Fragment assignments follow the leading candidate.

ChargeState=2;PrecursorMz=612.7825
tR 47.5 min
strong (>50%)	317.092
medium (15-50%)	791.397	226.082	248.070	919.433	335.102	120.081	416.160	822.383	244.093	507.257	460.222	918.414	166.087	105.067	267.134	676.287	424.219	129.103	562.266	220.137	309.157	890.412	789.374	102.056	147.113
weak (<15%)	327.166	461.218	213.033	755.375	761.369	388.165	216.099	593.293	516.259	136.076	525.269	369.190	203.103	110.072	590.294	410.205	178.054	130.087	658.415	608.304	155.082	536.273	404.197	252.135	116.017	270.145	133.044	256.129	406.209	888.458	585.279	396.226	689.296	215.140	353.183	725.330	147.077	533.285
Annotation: 120.081 (imm F) | 133.044 (imm C(cam)) | 166.087 (y1) | 248.070 (b2) | 252.135 (int(PAT-H2O)) | 256.129 (int(PTG)) | 267.134 (y2) | 270.145 (int(PAT)) | 317.092 (b3-H2O) | 327.166 (int(TGPA)) | 335.102 (b3) | 353.183 (int(PTGP)) | 416.160 (b4-H2O) | 424.219 (int(PTGPA)) | 525.269 (int(PTGPAT)) | 536.273 (y5) | 593.293 (y6) | 689.296 (b7) | 791.397 (y8)
Candidates, best first:
* SC(+57.02)SVPTGPATTF - very strong
Explained intensity: 40%; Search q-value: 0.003; From protein: Keratin-associated protein 3-1 (KRTAP3-1, Q9BYR8); Protein positions: 8-19; Precursor neutral mass: 1223.550 Da; Termini: one end was not made by the enzyme; Order taken from the database: S1-C2, P5-T6, P8-T10

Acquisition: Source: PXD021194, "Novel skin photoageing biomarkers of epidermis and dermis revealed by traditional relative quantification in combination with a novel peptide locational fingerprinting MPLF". The sample was obtained from Homo sapiens. Recorded for this sample: material: skin epidermis. Peptides were generated by digestion with trypsin. Instrument: Q Exactive (fragmentation by HCD).